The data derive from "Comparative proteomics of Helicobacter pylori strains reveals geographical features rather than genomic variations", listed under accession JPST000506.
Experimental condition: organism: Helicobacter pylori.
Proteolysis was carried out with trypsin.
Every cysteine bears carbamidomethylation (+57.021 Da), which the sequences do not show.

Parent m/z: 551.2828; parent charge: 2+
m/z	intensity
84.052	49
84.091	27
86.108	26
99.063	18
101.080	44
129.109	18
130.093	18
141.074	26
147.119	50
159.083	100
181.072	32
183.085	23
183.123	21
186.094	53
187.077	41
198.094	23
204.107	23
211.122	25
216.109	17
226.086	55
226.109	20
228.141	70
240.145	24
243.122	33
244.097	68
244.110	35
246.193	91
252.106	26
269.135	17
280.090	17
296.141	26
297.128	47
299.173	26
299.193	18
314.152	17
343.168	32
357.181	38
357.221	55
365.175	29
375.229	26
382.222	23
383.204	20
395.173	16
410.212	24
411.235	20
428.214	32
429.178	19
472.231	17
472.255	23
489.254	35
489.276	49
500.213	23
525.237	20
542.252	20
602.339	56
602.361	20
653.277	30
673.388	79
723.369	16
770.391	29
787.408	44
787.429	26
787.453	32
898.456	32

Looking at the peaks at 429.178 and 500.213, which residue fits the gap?
For a gap of 71.035, the match is alanine (A), with residue mass 71.037.

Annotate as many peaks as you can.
[(375.229, "y(3) +EVK"), (489.276, "y(4) +N"), (602.361, "y(5) +L"), (673.388, "y(6) +A"), (787.429, "y(7) +N"), (187.077, "b(2) +DA"), (429.178, "b(4) +QN"), (500.213, "b(5) +A"), (357.221, "y(3)-H2O"), (472.231, "y(4)-NH3"), (770.391, "y(7)-NH3"), (898.456, "y(8)-NH3"), (297.128, "b(3)-H2O")]

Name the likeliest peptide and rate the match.
DAQNALNEVK (99%)